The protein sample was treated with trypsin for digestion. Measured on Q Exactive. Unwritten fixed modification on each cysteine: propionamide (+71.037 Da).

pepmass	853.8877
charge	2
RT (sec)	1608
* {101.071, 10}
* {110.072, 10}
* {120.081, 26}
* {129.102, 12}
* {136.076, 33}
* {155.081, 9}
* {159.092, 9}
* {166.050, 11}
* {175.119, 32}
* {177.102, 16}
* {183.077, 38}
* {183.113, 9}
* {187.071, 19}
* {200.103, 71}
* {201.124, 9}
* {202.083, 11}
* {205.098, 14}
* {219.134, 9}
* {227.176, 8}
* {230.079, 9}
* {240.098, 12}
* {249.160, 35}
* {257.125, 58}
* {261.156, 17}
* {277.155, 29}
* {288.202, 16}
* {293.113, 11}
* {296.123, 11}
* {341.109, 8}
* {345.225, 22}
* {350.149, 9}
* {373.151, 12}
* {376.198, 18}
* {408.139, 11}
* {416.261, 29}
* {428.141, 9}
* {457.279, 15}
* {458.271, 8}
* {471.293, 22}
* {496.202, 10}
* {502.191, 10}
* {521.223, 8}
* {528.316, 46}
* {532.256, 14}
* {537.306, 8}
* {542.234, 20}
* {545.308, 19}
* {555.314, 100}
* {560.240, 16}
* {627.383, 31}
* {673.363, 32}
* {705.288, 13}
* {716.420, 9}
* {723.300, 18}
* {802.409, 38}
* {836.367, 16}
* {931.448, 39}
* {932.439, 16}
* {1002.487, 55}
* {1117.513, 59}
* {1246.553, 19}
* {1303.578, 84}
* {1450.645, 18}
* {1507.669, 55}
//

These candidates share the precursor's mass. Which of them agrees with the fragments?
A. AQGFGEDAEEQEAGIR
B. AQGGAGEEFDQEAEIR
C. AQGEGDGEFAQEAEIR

The answer is A. The counts of b and y ions that match are 17 for A, 6 for B and 6 for C.

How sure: confident
Annotated peaks: imm Q (101.071), imm F (120.081), y1 (175.119), internal-GF-CO (177.102), b2-NH3 (183.077), internal-GE (187.071), b2 (200.103), internal-GF (205.098), b3-NH3 (240.098), b3 (257.125), y2 (288.202), y3 (345.225), y4 (416.261), y5 (545.308), y6 (673.363), b7 (705.288), y7 (802.409), y8 (931.448), y9 (1002.487), y10 (1117.513), y11 (1246.553), y12 (1303.578), y13 (1450.645), y14 (1507.669)